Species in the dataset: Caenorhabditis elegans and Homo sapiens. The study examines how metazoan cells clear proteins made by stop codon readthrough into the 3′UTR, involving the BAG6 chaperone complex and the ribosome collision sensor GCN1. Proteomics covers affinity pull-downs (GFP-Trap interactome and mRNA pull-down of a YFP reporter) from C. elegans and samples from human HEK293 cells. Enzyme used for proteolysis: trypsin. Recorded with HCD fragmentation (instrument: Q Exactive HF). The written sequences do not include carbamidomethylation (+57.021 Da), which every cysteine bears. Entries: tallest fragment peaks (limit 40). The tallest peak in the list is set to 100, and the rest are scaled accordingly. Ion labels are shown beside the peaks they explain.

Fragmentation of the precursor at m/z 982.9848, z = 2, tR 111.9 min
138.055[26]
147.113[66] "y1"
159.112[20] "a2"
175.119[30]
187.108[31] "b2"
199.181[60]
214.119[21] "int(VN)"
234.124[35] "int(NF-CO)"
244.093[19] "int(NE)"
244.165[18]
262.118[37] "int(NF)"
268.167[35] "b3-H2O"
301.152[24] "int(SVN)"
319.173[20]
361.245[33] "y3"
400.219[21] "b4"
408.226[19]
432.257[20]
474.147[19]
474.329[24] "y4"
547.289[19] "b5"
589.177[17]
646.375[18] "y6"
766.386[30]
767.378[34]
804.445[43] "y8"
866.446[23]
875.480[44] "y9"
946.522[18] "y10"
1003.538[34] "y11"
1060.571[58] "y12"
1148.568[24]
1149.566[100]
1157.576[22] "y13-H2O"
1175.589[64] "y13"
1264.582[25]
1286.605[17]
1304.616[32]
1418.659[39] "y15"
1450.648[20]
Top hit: VSVNFNEN[Deamidated]GGAAGTGDITLK - 0.99
Mods: deamidation on N8
Elemental formula: C83H133N23O32
Theoretical neutral mass: 1963.9487 Da
Precursor mass error: +3.2 ppm
Matched intensity: 58%
Bonds covered: 13 of 19
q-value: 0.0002